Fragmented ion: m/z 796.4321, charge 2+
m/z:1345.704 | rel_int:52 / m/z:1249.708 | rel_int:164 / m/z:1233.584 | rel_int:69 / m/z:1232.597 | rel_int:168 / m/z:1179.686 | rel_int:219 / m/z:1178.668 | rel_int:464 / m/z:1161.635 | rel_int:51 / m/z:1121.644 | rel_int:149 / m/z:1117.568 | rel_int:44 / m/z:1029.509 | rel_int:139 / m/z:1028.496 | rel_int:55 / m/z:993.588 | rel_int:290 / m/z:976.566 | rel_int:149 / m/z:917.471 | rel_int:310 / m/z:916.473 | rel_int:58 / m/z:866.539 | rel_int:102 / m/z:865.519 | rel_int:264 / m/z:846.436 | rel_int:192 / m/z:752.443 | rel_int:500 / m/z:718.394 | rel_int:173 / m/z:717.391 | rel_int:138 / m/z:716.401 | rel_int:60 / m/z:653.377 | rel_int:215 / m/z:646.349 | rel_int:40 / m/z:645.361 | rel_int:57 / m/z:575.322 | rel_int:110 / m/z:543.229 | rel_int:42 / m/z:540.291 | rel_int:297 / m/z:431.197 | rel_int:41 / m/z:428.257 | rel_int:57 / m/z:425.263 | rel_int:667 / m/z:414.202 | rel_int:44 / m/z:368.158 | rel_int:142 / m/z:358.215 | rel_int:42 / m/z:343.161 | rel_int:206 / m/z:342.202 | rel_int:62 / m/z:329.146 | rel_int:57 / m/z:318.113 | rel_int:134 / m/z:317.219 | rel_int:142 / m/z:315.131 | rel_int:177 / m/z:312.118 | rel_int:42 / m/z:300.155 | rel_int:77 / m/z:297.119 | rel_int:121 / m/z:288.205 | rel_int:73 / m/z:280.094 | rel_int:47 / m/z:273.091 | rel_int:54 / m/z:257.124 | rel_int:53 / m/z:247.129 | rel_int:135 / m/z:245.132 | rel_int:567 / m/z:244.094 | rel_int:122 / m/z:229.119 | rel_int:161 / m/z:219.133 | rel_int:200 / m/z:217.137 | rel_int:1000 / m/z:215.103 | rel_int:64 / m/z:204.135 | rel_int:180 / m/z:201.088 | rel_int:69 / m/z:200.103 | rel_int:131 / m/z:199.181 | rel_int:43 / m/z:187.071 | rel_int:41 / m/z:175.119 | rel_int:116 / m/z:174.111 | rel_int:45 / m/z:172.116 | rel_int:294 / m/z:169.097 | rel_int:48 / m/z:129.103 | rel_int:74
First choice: VDQAGGAQIVIDHLR (99%)
Chemical formula: C68H114N22O22
Backbone bonds with an ion: 12 of 14
From protein: Rap1 GTPase-GDP dissociation stimulator 1 (RAP1GDS1, P52306)
Organism: Homo sapiens
Precursor neutral mass: 1590.850 Da
Residues the ladder does not order: V1-D2, G6-A7
Fragment assignments: 175.12 (y(1)), 288.21 (y(2)), 425.26 (y(3)), 540.29 (y(4)), 653.38 (y(5)), 752.44 (y(6)), 865.52 (y(7)), 993.59 (y(8)), 1121.64 (y(10)), 1178.67 (y(11)), 1249.71 (y(12)), 215.10 (b(2)), 343.16 (b(3)), 414.20 (b(4)), 976.57 (y(8)-NH3), 1161.64 (y(11)-NH3), 257.12 (int QAG), 315.13 (int DQA)

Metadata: Sample organism: Homo sapiens. Dissociation method: HCD.